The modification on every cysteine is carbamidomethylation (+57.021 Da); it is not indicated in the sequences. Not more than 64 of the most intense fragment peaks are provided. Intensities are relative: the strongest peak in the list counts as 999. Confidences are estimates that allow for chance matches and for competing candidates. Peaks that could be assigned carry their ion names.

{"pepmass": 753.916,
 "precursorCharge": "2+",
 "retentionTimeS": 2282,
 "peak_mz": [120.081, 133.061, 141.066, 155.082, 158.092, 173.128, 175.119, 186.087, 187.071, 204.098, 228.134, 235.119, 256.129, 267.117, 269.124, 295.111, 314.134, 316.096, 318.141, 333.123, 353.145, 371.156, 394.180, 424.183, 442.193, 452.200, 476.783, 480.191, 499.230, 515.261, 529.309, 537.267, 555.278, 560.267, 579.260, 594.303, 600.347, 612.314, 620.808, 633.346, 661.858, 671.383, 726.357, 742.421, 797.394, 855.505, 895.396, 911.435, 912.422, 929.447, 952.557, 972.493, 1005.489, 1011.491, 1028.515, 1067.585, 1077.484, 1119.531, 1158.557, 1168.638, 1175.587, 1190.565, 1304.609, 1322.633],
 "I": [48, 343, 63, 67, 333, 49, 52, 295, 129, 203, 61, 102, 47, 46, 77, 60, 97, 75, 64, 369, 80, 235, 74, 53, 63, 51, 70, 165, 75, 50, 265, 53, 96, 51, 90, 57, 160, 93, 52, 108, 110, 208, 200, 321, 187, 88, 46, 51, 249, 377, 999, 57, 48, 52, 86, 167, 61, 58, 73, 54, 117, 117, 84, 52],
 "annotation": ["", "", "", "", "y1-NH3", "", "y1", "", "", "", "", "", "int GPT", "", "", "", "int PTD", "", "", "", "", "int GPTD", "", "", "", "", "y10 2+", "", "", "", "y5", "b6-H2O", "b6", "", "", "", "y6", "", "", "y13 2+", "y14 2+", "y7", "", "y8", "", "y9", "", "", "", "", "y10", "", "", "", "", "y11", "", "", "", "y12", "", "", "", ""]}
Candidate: LAGPTDPIAAAPGSIR, probability 99%
Monoisotopic mass: 1505.8202 Da
Matched intensity: 41%
Protein match: Nucleoside diphosphate kinase (ndk, A0A126Y883)
Taxon: Streptomyces albidoflavus
Observed mass: 1505.817 Da

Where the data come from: The digestion used trypsin. The spectra come from Orbitrap Exploris 480, and fragmentation was by HCD.